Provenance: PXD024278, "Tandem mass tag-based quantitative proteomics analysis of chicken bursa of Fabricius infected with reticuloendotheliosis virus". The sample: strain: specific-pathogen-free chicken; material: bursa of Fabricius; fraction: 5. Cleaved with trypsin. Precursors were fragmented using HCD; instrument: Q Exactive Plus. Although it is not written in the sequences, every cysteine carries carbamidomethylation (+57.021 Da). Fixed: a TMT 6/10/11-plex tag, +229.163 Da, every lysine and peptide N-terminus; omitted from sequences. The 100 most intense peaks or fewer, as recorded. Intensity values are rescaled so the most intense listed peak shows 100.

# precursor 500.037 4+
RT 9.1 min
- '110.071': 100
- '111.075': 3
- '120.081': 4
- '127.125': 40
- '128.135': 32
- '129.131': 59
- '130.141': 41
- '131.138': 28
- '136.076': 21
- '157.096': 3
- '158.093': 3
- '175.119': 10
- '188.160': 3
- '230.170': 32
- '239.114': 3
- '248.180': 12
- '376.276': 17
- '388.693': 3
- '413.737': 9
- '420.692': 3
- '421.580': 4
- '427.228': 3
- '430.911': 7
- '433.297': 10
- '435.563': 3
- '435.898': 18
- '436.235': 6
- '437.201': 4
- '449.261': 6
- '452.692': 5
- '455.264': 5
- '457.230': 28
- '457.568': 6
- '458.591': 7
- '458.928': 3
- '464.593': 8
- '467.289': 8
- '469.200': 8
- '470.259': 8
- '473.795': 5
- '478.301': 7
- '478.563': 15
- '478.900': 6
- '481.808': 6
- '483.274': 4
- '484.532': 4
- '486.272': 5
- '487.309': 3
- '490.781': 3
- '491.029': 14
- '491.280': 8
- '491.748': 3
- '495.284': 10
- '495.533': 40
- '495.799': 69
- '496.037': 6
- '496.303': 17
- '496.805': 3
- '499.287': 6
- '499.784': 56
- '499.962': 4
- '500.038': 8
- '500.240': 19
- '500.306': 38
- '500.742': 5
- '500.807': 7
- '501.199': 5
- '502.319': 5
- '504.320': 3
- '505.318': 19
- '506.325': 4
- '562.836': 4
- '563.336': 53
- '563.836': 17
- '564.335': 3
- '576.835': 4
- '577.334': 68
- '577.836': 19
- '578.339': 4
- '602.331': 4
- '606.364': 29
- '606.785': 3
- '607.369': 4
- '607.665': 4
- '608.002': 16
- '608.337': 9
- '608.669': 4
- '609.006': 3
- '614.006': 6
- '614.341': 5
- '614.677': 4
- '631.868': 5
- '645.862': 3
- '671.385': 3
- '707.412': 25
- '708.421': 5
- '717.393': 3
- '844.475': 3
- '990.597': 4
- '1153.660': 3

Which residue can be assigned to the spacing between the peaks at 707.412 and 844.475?
The separation is 137.063, consistent with histidine (H) at residue mass 137.059.

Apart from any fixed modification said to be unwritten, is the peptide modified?
No reportable modification.

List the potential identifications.
KTGSTGYHTTEK
Est. probability: 99%

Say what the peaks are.
110.071: H immonium, 111.075: H immonium M+1, 127.125: reporter ion, 128.135: reporter ion, 129.131: reporter ion, 130.141: reporter ion, 131.138: reporter ion, 136.076: Y immonium, 230.170: tag ion, 239.114: internal HT, 376.276: y1, 413.737: y5-H2O(2+), 430.911: b8(3+), 464.593: b9(3+), 467.289: b5(2+), 469.200: internal HTTE, 487.309: y2-H2O, 495.533: precursor-H2O(4+), 495.799: b6(2+), 496.303: b6(2+) M+1, 496.805: b6(2+) M+2, 500.038: precursor(4+), 505.318: y2, 506.325: y2 M+1, 577.334: b7(2+), 577.836: b7(2+) M+1, 578.339: b7(2+) M+2, 606.364: y3, 607.369: y3 M+1, 645.862: b8(2+), 707.412: y4, 708.421: y4 M+1, 844.475: y5, 990.597: b6, 1153.660: b7

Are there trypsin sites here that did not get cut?
1; cleavage was missed after K1.

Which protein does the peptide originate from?
Synemin (Q90662), residues 1129 to 1140; it is shared, with other genes numbering 1.

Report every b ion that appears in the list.
b5, b6, b7, b8 and b9.